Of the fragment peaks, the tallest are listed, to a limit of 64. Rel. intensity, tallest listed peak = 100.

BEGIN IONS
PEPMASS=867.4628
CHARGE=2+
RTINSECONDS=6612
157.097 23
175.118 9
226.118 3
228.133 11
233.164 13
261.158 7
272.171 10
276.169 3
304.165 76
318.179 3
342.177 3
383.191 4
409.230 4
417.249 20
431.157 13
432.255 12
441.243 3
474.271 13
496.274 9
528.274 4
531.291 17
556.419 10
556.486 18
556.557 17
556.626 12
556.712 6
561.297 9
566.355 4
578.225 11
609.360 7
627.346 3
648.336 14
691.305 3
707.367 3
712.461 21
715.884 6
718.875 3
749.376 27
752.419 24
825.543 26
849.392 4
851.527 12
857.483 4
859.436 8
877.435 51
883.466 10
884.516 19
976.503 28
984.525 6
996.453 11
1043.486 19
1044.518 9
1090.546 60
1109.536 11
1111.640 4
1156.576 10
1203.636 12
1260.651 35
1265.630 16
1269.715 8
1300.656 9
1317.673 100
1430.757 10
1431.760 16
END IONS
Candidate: [Carbamyl]-LFIGGLNVQTSESGLR (confident, 99%)
Mods: carbamylation on the N-terminus
Error: +0.1 ppm
Bond coverage: 13 of 15
From protein: Heterogeneous nuclear ribonucleoprotein A0 (HNRNPA0, Q13151)
Residues: 9-24
Protein's organism: Homo sapiens
Precursor neutral mass: 1732.911 Da
Order not fixed by the main ion series: S13-L15
Marked peaks: y1 +R = 175.118 | y4 +SGL = 432.255 | y5 +E = 561.297 | y6 +S = 648.336 | y7 +T = 749.376 | y8 +Q = 877.435 | y9 +V = 976.503 | y10 +N = 1090.546 | y11 +L = 1203.636 | y12 +G = 1260.651 | y13 +G = 1317.673 | y14 +I = 1430.757 | y14^2 = 715.884 | b1 +[Carbamyl]-L = 157.097 | b2 +F = 304.165 | b3 +I = 417.249 | b4 +G = 474.271 | b5 +G = 531.291 | b8 +LNV = 857.483 | y13-NH3 = 1300.656 | y14-NH3^2 = 707.367 | a2 = 276.169 | int. LN = 228.133 | int. FI-CO = 233.164 | int. FI = 261.158 | int. FIG = 318.179 | int. NVQ = 342.177 | y14 13C = 1431.760

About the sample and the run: Species: Homo sapiens. Recorded for this sample: strain: NB4; material: cells; medium: RPMI-1640; method: label-free nanoLC-MS/MS, Q Exactive, Top10 HCD. The digest was prepared with trypsin. For these spectra the fragmentation method was HCD.